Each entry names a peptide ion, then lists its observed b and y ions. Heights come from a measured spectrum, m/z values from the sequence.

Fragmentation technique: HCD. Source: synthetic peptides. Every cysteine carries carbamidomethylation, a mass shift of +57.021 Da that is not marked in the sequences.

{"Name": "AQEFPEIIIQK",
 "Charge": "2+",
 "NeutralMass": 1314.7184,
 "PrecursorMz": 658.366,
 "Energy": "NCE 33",
 "mz": [147.113,200.103,275.171,329.146,388.255,420.763,476.214,494.297,501.340,614.424,743.466,815.393,840.519,928.477,987.587,1116.630],
 "height": [74,999,148,607,304,180,38,22,217,120,73,9,935,8,262,247],
 "annotation": ["y1","b2","y2","b3","y3","y7++","b4","y8++","y4","y5","y6","b7","y7","b8","y8","y9"]}

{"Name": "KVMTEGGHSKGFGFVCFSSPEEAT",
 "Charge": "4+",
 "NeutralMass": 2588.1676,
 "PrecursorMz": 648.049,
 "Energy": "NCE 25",
 "mz": [120.066,191.103,521.598,574.941,623.964,630.314,652.975,658.824,681.985,732.359,757.350,781.893,800.365,824.044,840.403,861.908,935.442,1022.474,1135.522],
 "height": [999,493,374,434,186,166,196,141,224,597,664,868,519,158,180,411,234,793,200],
 "annotation": ["y1","y2","b15+++","b16+++","b17+++","b12++","b18+++","b13++","b19+++","b14++","b21+++","b15++","b22+++","b23+++","b8","b16++","b17++","b19++","b21++"]}

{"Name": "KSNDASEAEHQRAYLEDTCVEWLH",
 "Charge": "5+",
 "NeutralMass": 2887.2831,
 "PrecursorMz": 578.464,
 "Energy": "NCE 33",
 "mz": [156.077,216.134,223.106,269.161,330.177,342.179,422.195,445.204,451.876,455.240,475.555,516.241,529.910,535.231,567.604,584.283,599.260,603.273,607.286,610.619,648.961,677.311,682.643,683.351,712.829,732.316,794.361,803.353,843.382,850.903,915.424,932.396,972.938,1023.462],
 "height": [999,16,4,222,7,12,12,56,6,122,19,21,67,26,61,211,12,16,17,110,280,74,70,123,27,25,58,12,17,46,41,21,77,24],
 "annotation": ["y1","b2","b4++","y2","b3","y5++","y6++","b4","b12+++","y3","b13+++","b5","b14+++","b10++","b15+++","y4","b11++","b6","y14+++","b16+++","b17+++","b12++","b18+++","y5","b13++","b7","b14++","b8","y6","b15++","b16++","b9","b17++","b18++"]}

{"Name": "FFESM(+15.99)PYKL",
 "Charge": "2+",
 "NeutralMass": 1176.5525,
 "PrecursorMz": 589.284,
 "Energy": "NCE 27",
 "mz": [132.102,260.197,295.144,423.260,424.187,515.749,520.313,523.736,658.254,667.348,754.380,883.423,918.370,1030.491,1046.465],
 "height": [19,137,358,13,76,80,262,15,83,48,307,999,77,292,12],
 "annotation": ["y1","y2","b2","y3","b3","y8++","y4","b8++","b5","y5","y6","y7","b7","y8","b8"]}

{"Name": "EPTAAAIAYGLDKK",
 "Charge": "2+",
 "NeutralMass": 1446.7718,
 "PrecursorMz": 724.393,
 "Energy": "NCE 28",
 "mz": [147.113,227.103,275.208,328.150,390.235,399.187,454.266,470.225,489.785,503.319,525.303,541.262,560.340,560.822,611.346,651.340,654.346,659.872,723.404,725.383,794.441,888.446,907.525,945.468,978.562,1049.599,1058.552,1120.636,1173.579,1221.684,1301.674],
 "height": [123,68,401,65,139,105,18,134,37,56,133,172,304,95,215,10,92,261,426,65,999,25,665,9,856,528,12,179,23,130,13],
 "annotation": ["y1","b2","y2","b3","y3","b4","y8++","b5","y9++","y4","y10++","b6","y5","y11++","y12++","b13++","b7","y13++","y6","b8","y7","b9","y8","b10","y9","y10","b11","y11","b12","y12","b13"]}

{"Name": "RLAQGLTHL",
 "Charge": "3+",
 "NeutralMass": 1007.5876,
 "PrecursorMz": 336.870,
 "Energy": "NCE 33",
 "mz": [132.102,269.161,270.192,341.230,370.208,526.310,540.314],
 "height": [659,663,999,817,349,126,180],
 "annotation": ["y1","y2","b2","b3","y3","b5","y5"]}

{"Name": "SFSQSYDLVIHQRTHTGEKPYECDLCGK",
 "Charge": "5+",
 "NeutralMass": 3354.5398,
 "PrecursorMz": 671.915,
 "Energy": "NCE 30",
 "mz": [147.113,204.134,235.108,322.140,364.165,450.198,477.249,571.236,592.276,634.315,635.284,650.965,693.651,739.337,752.307,777.032,778.840,810.055,847.749,881.349,886.092,940.446,969.457,1044.412,1108.502,1141.465,1165.044],
 "height": [175,237,825,115,237,30,293,347,102,28,40,79,215,534,162,459,94,413,280,150,480,281,999,116,73,399,40],
 "annotation": ["y1","y2","b2","b3","y3","b4","y4","y9++","y5","b16+++","y10++","y16+++","y17+++","y18+++","y6","y19+++","y13++","y20+++","y21+++","y7","y22+++","y23+++","y24+++","y8","y18++","y9","y19++"]}

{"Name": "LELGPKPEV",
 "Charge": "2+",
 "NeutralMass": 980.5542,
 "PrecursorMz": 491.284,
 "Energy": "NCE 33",
 "mz": [118.086,243.134,247.129,285.168,313.679,344.182,356.218,413.239,472.277,569.329,626.351,638.387,735.440,739.435,864.483,868.477],
 "height": [119,999,15,36,82,498,28,25,92,203,522,9,11,737,48,170],
 "annotation": ["y1","b2","y2","y5++","y6++","y3","b3","b4","y4","y5","y6","b6","b7","y7","b8","y8"]}

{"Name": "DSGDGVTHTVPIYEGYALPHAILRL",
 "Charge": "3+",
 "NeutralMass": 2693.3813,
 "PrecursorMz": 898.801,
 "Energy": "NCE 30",
 "mz": [132.102,203.066,260.088,288.203,361.737,375.115,401.287,410.264,432.136,435.683,466.806,502.324,514.371,531.205,533.744,583.856,585.408,590.286,612.367,632.252,671.817,676.888,722.467,736.339,758.420,764.849,769.311,819.520,846.381,863.488,870.359,881.900,913.022,932.604,963.546,969.427,1003.641,1032.075,1055.497,1066.480,1082.599,1091.016,1166.704,1179.564,1223.726,1342.627,1352.769,1471.670,1515.832,1528.691,1725.969,1762.792,1875.876],
 "height": [5,17,7,36,107,16,35,397,25,8,67,35,65,24,44,20,123,20,42,18,43,15,65,56,49,133,32,999,37,112,67,44,31,140,10,259,164,15,12,11,22,11,35,144,114,40,48,25,30,77,21,20,18],
 "annotation": ["y1","b2","b3","y2","y6++","b4","y3","y7++","b5","b9++","y8++","y9++","y4","b6","b11++","y10++","y5","b12++","y11++","b7","b13++","y12++","y6","b14++","y13++","b15++","b8","y7","b16++","y15++","b9","b17++","y16++","y8","y17++","b10","y9","y18++","b20++","b11","y19++","b21++","y10","b12","y11","b13","y12","b14","y13","b15","y15","b17","b18"]}

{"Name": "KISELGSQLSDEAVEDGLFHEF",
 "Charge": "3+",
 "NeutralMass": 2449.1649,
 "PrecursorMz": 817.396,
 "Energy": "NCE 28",
 "mz": [166.086,242.186,432.188,458.261,571.345,579.256,628.366,644.325,679.844,692.340,749.362,843.457,864.389,956.541,993.431,1092.500,1158.600,1163.537,1358.680,1494.638],
 "height": [902,184,701,264,166,437,150,275,223,166,600,467,599,387,999,476,173,243,178,158],
 "annotation": ["y1","b2","y3","b4","b5","y4","b6","b12++","b13++","y5","y6","b8","y7","b9","y8","y9","b11","y10","b13","y13"]}

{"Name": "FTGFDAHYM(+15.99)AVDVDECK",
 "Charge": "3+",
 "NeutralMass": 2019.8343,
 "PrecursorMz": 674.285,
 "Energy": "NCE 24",
 "mz": [147.113,249.123,307.143,436.186,551.213,579.240,650.281,691.789,727.308,765.308,784.821,858.356,886.866,935.414,937.390,1082.449,1245.513],
 "height": [9,160,33,13,31,8,31,35,62,60,53,97,999,12,267,12,12],
 "annotation": ["y1","b2","y2","y3","y4","b10++","y5","y11++","y12++","y6","y13++","y14++","y15++","y8","y16++","y9","y10"]}